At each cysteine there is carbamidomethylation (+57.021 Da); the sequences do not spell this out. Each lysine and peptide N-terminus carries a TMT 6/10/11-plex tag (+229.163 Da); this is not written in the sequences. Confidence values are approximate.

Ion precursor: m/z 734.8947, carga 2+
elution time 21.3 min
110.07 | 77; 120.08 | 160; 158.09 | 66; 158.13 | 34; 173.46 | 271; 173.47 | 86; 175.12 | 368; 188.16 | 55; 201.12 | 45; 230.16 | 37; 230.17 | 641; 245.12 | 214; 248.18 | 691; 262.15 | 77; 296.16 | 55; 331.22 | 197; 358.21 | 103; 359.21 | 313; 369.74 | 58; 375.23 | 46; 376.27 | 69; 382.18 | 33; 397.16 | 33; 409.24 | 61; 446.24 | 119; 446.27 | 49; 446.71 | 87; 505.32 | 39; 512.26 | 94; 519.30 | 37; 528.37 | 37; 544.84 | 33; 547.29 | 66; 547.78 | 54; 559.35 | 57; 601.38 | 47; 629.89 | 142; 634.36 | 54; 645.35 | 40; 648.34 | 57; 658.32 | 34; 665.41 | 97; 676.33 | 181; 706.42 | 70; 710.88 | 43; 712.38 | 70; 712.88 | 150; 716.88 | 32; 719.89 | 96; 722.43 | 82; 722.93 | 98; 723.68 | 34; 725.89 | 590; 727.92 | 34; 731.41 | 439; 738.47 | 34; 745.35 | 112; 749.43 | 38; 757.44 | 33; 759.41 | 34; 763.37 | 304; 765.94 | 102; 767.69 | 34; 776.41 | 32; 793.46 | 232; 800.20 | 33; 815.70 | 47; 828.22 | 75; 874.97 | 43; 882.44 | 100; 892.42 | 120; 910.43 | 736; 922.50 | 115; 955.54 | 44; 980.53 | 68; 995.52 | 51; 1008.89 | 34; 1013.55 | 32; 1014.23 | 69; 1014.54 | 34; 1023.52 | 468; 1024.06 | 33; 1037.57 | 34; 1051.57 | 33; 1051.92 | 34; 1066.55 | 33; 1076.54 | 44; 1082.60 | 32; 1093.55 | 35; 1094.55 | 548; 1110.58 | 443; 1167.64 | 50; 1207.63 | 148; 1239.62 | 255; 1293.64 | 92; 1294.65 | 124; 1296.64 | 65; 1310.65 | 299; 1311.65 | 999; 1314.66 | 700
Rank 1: ESTESFIAISR (secure)
Modified residues: only the fixed ones
Calculated monoisotopic mass: 1467.7772 Da
Cleavages seen: 10 of 10
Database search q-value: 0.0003
Source protein: glutamate-5-semialdehyde dehydrogenase (CTHT_0051500, G0SDE5)
Measured neutral mass: 1467.775 Da
Fragment ions:
- F immonium, 120.08
- y1-NH3, 158.09
- y1, 175.12
- int(IS), 201.12
- tag ion, 230.17
- y2-NH3, 245.12
- y2, 262.15
- a1, 331.22
- y3-NH3, 358.21
- b1, 359.21
- y3, 375.23
- b2, 446.24
- y4, 446.27
- a3, 519.30
- b3, 547.29
- y5, 559.35
- a4, 648.34
- b4-H2O, 658.32
- b4, 676.33
- y6, 706.42
- p-H2O++, 725.89
- b5-H2O, 745.35
- b5, 763.37
- y7, 793.46
- a6, 882.44
- b6-H2O, 892.42
- b6, 910.43
- y8, 922.50
- a7, 995.52
- b7, 1023.52
- a8, 1066.55
- b8-H2O, 1076.54
- y10-NH3, 1093.55
- b8, 1094.55
- y10, 1110.58
- b9, 1207.63

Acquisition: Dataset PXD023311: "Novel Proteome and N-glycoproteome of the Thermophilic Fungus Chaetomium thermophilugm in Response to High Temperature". Taxon: Thermochaetoides thermophila. Experimental condition: strain: CGMCC 3.17990; material: mycelium; medium: CCM medium; time: 3 days growth; temperature: 30, 50 and 55 °C mixed in one TMT set; fraction: 13. Proteolytic enzyme: trypsin. Instrument: Q Exactive Plus; fragmentation: HCD.